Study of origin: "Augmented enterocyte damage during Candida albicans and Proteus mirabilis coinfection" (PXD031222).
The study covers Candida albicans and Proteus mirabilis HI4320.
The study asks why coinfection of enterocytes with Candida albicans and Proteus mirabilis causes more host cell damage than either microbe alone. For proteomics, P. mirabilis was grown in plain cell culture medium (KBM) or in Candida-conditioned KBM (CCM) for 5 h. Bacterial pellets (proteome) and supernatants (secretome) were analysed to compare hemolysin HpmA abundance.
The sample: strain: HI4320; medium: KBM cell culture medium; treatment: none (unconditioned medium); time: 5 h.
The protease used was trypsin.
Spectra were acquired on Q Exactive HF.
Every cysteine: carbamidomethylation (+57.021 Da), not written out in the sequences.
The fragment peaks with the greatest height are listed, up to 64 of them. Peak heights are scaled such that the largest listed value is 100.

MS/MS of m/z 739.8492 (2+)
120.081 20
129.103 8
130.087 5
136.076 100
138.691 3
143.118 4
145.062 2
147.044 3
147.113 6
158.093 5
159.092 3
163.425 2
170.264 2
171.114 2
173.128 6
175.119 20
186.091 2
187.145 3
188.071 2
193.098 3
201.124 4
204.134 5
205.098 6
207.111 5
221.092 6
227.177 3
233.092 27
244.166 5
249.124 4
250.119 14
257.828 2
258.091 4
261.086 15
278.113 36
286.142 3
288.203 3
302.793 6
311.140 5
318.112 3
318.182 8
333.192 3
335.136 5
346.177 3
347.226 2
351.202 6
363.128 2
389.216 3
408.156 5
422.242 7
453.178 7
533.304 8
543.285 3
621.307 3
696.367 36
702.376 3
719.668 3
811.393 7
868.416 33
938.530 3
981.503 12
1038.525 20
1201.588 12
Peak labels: 175.12 -> y1, 288.20 -> y2, 533.30 -> y5, 696.37 -> y6, 811.39 -> y7, 868.42 -> y8, 981.50 -> y9, 1038.53 -> y10, 1201.59 -> y11, 278.11 -> b2, 158.09 -> y1-NH3, 261.09 -> b2-NH3, 250.12 -> a2, 143.12 -> int. GL-CO, 145.06 -> int. GS, 171.11 -> int. GL, 193.10 -> int. YG-CO, 221.09 -> int. YG, 286.14 -> int. LGD, 335.14 -> int. NYG, 136.08 -> imm(Y)
Peptide candidates:
#1 YNYGLGDYGSTIR | 99%
PTMs: none
Elemental formula: C66H95N17O22
Bonds covered: 9 of 12
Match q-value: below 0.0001
From protein: Alpha-2-macroglobulin (PMI1851, B4EZT9)
Location: 1416-1428
Observed mass: 1477.684 Da
Residues the ladder does not order: Y1-N2, G9-T11